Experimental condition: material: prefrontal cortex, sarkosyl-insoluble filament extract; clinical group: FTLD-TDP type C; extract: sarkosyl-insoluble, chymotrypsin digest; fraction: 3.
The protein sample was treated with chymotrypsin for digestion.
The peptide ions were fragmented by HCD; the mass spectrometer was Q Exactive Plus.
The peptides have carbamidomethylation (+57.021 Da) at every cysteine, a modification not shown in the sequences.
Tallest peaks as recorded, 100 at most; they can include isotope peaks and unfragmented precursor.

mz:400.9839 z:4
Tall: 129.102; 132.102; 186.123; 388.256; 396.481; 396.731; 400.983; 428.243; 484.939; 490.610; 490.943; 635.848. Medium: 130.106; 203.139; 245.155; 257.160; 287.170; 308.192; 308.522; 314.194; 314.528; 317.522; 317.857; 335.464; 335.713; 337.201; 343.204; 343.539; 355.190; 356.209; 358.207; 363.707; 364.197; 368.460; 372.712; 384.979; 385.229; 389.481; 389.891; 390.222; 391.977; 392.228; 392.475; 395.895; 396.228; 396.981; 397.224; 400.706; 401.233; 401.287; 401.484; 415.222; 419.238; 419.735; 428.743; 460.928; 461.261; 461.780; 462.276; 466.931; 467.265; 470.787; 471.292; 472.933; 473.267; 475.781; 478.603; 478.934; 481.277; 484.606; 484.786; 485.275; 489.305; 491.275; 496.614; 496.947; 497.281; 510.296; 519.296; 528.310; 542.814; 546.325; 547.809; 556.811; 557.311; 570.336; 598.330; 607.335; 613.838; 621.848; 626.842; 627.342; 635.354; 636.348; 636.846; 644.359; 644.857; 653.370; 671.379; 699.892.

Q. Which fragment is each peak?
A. y1 (132.102), y2 (203.139), y4 (388.256), y5 (489.305), y5^2+ (245.155), y6 (546.325), b6^2+ (364.197), b7^2+ (428.243), b8^2+ (484.786), b9^2+ (528.310), b10^2+ (556.811), b11^2+ (607.335), b12^2+ (635.848), b13^2+ (699.892), b13^3+ (466.931), b14^3+ (490.610), b6-H2O^2+ (355.190), b7-H2O^2+ (419.238), b8-H2O^2+ (475.781), b9-H2O^2+ (519.296), b10-H2O^2+ (547.809), b11-H2O^2+ (598.330), b12-H2O^2+ (626.842), p-H2O^4+ (396.481), p-NH3^4+ (396.731), p^4+ (400.983), internal GKA (257.160), internal TGK (287.170), internal TGKA (358.207), p-NH3^4+ 13C (396.981), p^4+ 13C (401.233), p^4+ 13C2 (401.484), b7^2+ 13C (428.743), b13^3+ 13C (467.265), b14^3+ 13C (490.943), b14^3+ 13C2 (491.275), b10^2+ 13C (557.311), b12-H2O^2+ 13C (627.342), b12^2+ 13C (636.348), b12^2+ 13C2 (636.846)

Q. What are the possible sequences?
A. EDRGIRKISGTGKAL
Estimated probability: 99%

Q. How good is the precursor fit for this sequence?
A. The calculated m/z equals 400.9837; accordingly, the error equals +0.5 ppm.

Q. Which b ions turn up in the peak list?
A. b6, b7, b8, b9, b10, b11, b12, b13 and b14.

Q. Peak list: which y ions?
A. y1, y2, y4, y5 and y6.

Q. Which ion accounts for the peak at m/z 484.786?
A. The signal at m/z 484.786 corresponds to b8^2+, namely the first 8 residues (EDRGIRKI), charge 2+.